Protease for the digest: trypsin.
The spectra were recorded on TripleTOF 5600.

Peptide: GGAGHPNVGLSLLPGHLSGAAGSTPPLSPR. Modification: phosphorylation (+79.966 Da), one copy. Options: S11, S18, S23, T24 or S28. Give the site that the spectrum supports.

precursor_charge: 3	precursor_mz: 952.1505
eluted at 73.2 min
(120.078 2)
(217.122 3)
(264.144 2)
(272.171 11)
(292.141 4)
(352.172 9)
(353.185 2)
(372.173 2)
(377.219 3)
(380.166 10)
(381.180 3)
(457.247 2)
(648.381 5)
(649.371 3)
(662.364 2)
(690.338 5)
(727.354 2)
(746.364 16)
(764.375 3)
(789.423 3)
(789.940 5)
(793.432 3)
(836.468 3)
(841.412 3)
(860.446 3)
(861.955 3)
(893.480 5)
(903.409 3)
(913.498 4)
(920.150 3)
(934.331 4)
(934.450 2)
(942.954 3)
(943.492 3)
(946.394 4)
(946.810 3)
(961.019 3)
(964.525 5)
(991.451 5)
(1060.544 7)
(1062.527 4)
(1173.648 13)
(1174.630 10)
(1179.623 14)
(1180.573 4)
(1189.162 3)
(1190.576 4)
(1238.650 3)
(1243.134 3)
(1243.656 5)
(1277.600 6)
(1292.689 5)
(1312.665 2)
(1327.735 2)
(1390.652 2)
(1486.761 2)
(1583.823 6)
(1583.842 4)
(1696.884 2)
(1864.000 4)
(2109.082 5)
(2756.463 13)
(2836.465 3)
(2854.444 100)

The modification is assigned to S28: GGAGHPNVGLSLLPGHLSGAAGSTPPLS(ph)PR. The assignment to S28 agrees with y6 at 746.364 and b24 at 2109.082, while the assignment to T24 does not. What is seen for y6 at 746.364 and b24 at 2109.082 fits S28 and does not fit S23. The assignment to S28 agrees with y6 at 746.364, y9 at 991.451 and b24 at 2109.082, while the assignment to S18 does not.

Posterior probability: 0.98
Identified fragments: 2854.44 -> p | 746.36 -> y6 | 1179.62 -> y13-H3PO4 | 1173.65 -> b13 | 272.17 -> y2 | 380.17 -> b5 | 352.17 -> a5 | 1060.54 -> b12 | 1583.82 -> y17-H3PO4 | 1277.60 -> y13 | 991.45 -> y9 | 648.38 -> y6-H3PO4 | 2109.08 -> b24 | 1292.69 -> y14-H3PO4 | 964.53 -> y10-H3PO4 | 893.48 -> y9-H3PO4 | 690.34 -> b8 | 1864.00 -> b21 | 1190.58 -> y12 | 292.14 -> internal-GHP | 841.41 -> y17 2+ | 1243.13 -> b28-H3PO4 2+ | 1189.16 -> y25-H3PO4 2+ | 961.02 -> b22 2+ | 836.47 -> y8-H3PO4 | 764.38 -> y15 2+ | 789.42 -> b17 2+ | 860.45 -> b10 | 1486.76 -> y16-H3PO4 | 1390.65 -> y14 | 934.45 -> y8 | 1327.74 -> b15 | 1696.88 -> y18-H3PO4